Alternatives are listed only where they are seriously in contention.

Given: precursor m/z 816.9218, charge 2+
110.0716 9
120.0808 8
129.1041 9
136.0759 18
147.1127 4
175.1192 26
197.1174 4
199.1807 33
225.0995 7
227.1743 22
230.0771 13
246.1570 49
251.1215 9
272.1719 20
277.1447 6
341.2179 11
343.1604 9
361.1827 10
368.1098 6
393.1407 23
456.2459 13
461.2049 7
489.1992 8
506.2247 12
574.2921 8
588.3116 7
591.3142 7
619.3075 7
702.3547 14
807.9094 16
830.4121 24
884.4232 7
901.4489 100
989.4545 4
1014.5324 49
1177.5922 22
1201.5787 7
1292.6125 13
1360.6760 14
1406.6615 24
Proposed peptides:
  LLNDYIAQNNIDAR (99%)
Mods: none
Calculated monoisotopic mass: 1631.8267 Da
Precursor error: +1.4 ppm
Matched intensity: 80%
Bond coverage: 11 of 13
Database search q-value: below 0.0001
Protein: Inter-alpha-trypsin inhibitor heavy chain 5 (ITIH5, A0A8V0XQ82)
Location: 377-390
Protein's organism: Gallus gallus
Observed mass: 1631.829 Da
Residues the ladder does not order: N10-I11
Peak annotations:
ion	m/z
y8	901.4489
y2	246.1570
y9	1014.5324
a2	199.1807
y1	175.1192
y7	830.4121
y12	1406.6615
NDY internal	393.1407
y10	1177.5922
b2	227.1743
immonium Y	136.0759
prec-H2O²⁺	807.9094
y6	702.3547
y11	1292.6125
b4	456.2459
ND internal	230.0771
LNDY internal	506.2247
b3	341.2179
y3	361.1827
LND internal	343.1604
a5	591.3142
y8-NH3	884.4232
b5	619.3075
y5	588.3116

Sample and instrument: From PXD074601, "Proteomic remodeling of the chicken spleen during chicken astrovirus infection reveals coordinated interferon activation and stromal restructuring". Sampled organism(s): Gallus gallus. The sample: strain: specific-pathogen-free White Leghorn; material: spleen; time: 4 days post-infection. Digestion was done with trypsin. The mass spectrometer was Q Exactive.